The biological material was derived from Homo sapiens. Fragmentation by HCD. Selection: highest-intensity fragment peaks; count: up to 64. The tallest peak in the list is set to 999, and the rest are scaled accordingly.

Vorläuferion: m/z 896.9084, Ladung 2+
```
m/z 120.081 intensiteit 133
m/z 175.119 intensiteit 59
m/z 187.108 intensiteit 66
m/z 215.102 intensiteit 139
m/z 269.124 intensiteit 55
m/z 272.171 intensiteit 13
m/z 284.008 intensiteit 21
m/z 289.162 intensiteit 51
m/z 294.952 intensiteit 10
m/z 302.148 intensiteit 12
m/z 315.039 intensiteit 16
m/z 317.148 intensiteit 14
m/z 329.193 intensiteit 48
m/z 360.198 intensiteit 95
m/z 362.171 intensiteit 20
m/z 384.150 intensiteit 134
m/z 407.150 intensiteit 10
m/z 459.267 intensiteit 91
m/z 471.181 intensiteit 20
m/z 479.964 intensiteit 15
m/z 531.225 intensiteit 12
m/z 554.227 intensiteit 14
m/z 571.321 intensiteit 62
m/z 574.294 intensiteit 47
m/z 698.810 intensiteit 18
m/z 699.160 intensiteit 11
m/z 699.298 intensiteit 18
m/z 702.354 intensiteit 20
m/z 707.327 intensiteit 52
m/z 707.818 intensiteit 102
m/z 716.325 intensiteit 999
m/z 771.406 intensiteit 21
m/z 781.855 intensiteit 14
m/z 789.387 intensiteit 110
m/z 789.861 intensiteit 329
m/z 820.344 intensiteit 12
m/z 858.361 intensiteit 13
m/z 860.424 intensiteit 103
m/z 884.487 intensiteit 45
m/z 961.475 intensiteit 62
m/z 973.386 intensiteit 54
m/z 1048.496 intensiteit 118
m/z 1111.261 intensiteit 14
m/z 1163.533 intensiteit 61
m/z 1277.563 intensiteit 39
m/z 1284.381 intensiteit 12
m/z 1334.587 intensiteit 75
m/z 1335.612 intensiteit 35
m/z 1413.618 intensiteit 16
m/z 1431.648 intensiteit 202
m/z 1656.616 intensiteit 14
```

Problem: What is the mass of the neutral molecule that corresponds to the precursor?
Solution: 1791.802 Da, where the mass equals 2 times (m/z − 1.00728).

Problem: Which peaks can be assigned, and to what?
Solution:
mz,ion
175.12,y1
289.16,y2
360.20,y3
459.27,y4
574.29,y5
702.35,y6
789.39,y7
860.42,y8
961.48,y9
1048.50,y10
1163.53,y11
1277.56,y12
1334.59,y13
1431.65,y14
716.33,y14²⁺
789.86,y15²⁺
215.10,b2
362.17,b3
707.33,y14-H2O²⁺
707.82,y14-NH3²⁺
187.11,a2
269.12,internal PGN
302.15,internal FPG
384.15,internal PGND
471.18,internal PGNDS
120.08,immonium F

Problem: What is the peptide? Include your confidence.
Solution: DVFPGNDSTASQDVANR
Conf.: 0.99

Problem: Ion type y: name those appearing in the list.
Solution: y1, y2, y3, y4, y5, y6, y7, y8, y9, y10, y11, y12, y13, y14 and y15.

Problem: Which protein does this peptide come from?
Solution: Protein kinase C alpha type (PRKCA, P17252), residues 3 to 19.

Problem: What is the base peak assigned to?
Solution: mz=716.325; ion=y14²⁺; description=the last 14 residues (PGNDSTASQDVANR), charge 2+

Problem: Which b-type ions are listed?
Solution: b2 and b3.